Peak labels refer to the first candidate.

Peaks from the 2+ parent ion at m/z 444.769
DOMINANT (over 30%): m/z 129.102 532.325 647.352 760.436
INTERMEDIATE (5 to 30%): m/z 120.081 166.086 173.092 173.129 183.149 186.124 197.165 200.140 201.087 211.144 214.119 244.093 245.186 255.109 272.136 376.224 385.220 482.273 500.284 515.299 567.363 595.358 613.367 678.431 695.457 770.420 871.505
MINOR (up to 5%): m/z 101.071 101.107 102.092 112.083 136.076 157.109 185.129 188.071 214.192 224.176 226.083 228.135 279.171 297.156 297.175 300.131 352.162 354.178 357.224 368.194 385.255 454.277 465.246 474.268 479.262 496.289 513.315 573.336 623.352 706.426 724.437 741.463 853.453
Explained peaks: 166.086: y1 +F; 279.171: y2 +L; 376.224: y3 +P; 532.325: y4 +R; 647.352: y5 +D; 760.436: y6 +I; 513.315: b4; 515.299: y4-NH3; 224.176: b2-H2O; 496.289: b4-NH3; 297.175: b5-NH3++; 706.426: b6-NH3; 101.107: a1; 214.192: a2; 183.149: PL-CO internal; 211.144: PL internal; 272.136: DR internal; 385.220: IDR internal; 482.273: IDRP internal; 120.081: imm F
Rank 1: KIDRPLF
Probability: 99%
Modified residues: none; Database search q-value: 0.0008; Source protein: Glutamate-rich WD repeat-containing protein 1 (grwd-1, Q9N393); Neutral mass: 887.523 Da

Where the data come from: Source species: Caenorhabditis elegans. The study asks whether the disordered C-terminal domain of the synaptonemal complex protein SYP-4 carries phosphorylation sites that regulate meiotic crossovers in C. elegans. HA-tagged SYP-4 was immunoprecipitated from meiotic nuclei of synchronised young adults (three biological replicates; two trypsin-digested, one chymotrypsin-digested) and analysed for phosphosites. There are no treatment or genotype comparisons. Recorded for this sample: strain: syp-4::ha(ie29); gfp::cosa-1(meIs8); genotype: HA-tagged SYP-4, GFP-tagged COSA-1; material: meiotic nuclei from germline; time: young adult (48 hours after L1); medium: peptone-enriched nematode growth medium with E. coli OP50; treatment: bait: anti-HA antibody (SYP-4::HA); extract: anti-HA immunoprecipitation, in-gel digestion. The proteins underwent chymotrypsin digestion.